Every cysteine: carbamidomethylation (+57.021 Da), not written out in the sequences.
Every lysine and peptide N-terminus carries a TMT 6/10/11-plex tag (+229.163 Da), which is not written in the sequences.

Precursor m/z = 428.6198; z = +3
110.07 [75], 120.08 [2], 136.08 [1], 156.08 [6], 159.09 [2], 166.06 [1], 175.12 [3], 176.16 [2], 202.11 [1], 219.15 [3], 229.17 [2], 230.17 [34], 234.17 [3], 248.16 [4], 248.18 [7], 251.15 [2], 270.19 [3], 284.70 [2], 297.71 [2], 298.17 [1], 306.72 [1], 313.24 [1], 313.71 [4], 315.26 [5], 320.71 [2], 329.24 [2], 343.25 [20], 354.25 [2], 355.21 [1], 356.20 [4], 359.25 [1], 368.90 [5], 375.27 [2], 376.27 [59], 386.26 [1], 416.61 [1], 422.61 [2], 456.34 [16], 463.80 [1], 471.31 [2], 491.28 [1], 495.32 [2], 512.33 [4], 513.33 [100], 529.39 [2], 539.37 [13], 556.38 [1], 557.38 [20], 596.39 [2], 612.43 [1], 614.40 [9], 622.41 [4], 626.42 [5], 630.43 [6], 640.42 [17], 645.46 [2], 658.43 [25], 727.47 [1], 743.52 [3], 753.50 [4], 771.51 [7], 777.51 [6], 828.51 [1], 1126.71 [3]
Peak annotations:
513.33 y2+
110.07 H immonium
376.27 y1+
230.17 tag ion
658.43 b4+
557.38 b3+
343.25 b1+
640.42 b4-H2O+
456.34 b2+
539.37 b3-H2O+
771.51 b5+
630.43 a4+
626.42 y3+
315.26 a1+
753.50 b5-H2O+
313.71 y3++
743.52 a5+
495.32 y2-H2O+
529.39 a3+
422.61 precursor-H2O+++
251.15 int(LH)
828.51 y5+
359.25 y1-NH3+
Shortlist:
1. LLTTLHK (prob. 99%)
Chemical formula: C54[13C]8H108N12[15N]2O14
Calculated mass: 1282.8379 Da
Error: -0.2 ppm
Explained intensity: 80%
Cleavages seen: 6 of 6
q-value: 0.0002
Measured neutral mass: 1282.838 Da
Order not fixed by the main ion series: none

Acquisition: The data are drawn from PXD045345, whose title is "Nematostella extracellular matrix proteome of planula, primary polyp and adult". The sample was taken from Nematostella vectensis. Sample conditions: material: decellularized mesoglea (extracellular matrix). The digest was prepared with trypsin. Instrument of acquisition: Q Exactive.